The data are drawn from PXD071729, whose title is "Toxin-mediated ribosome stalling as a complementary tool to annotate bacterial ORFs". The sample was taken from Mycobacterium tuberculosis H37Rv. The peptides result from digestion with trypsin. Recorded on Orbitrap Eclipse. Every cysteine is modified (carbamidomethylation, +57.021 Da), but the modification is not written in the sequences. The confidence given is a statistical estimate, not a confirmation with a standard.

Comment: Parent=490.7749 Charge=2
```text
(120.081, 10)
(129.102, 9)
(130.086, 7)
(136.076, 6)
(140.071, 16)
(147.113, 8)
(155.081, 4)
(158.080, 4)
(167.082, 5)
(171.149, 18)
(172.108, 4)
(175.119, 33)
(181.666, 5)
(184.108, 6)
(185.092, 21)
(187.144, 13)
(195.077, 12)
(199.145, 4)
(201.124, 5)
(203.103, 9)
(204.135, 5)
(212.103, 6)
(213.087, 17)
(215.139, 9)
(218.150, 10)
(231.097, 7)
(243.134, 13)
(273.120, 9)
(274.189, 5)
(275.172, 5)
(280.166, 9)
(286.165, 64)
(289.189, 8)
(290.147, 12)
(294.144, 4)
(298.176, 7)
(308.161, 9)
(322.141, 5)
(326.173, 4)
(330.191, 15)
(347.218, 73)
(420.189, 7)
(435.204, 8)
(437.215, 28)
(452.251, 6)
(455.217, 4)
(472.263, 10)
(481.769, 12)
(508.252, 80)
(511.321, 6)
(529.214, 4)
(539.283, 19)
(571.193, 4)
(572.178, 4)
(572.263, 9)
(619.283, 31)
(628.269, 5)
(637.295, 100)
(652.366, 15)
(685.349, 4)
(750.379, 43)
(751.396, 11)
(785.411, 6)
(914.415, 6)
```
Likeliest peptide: QTVLSYAAK
Confidence in the match: very likely, 90%
Elemental formula: C44H73N11O14
Monoisotopic mass: 979.5338 Da
Share of listed intensity explained: 14%
Cleavages seen: 6 of 8
Organism: Mycobacterium tuberculosis
Neutral mass: 979.535 Da
Explained peaks: y1 at 147.113 | y2 at 218.150 | y3 at 289.189 | y4 at 452.251 | y5 at 539.283 | y6 at 652.366 | y1-18 at 129.102 | y1-17 at 130.086 | y2-17 at 201.124 | b2-18 at 212.103 | b2-17 at 213.087 | parent-18(2+) at 481.769 | immonium Y at 136.076
Probable co-eluting peptide: ETIEAFDR/2 at m/z 490.74, with y1 at 175.119 | b2 at 231.097 | y2 at 290.147 | y3 at 437.215 | y4 at 508.252 | y5 at 637.295 | y6 at 750.379